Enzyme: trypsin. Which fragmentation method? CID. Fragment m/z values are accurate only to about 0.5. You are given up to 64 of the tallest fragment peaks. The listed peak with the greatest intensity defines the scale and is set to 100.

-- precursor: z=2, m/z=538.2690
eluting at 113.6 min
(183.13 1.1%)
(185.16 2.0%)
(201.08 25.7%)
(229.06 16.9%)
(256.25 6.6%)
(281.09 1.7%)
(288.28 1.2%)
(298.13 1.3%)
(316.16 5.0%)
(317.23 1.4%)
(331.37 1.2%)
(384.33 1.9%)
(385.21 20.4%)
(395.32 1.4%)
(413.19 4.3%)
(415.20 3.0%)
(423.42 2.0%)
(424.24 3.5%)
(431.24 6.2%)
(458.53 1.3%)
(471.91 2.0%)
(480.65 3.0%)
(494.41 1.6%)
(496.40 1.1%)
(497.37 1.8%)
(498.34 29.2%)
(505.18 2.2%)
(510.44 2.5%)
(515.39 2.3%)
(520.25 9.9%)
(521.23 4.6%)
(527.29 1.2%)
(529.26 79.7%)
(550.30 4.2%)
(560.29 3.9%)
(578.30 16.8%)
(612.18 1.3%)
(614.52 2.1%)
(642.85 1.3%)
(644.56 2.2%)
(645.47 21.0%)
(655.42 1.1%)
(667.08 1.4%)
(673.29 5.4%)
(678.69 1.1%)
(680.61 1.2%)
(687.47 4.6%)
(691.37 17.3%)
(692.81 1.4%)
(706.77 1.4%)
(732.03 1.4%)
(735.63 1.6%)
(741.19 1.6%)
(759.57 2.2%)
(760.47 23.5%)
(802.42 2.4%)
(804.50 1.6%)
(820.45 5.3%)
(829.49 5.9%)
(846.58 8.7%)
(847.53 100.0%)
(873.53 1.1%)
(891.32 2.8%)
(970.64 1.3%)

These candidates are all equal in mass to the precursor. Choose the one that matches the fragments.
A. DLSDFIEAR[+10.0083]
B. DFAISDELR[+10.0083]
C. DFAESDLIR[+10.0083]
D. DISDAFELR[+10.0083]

DLSDFIEAR[+10.0083], labeled A. Ion matches (b and y): 16 for A, 4 for B, 5 for C and 11 for D.

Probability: 0.99
Peak identities:
- y1, 185.16
- y2, 256.25
- y3, 385.21
- y4, 498.34
- y5, 645.47
- y6, 760.47
- y7, 847.53
- y7^2, 424.24
- b2, 229.06
- b3, 316.16
- b4, 431.24
- b5, 578.30
- b6, 691.37
- b7, 820.45
- b8, 891.32
- y7-H2O, 829.49
- b4-H2O, 413.19
- b5-H2O, 560.29
- b6-H2O, 673.29
- b7-H2O, 802.42
- a2, 201.08
- a5, 550.30
- precursor-H2O^2, 529.26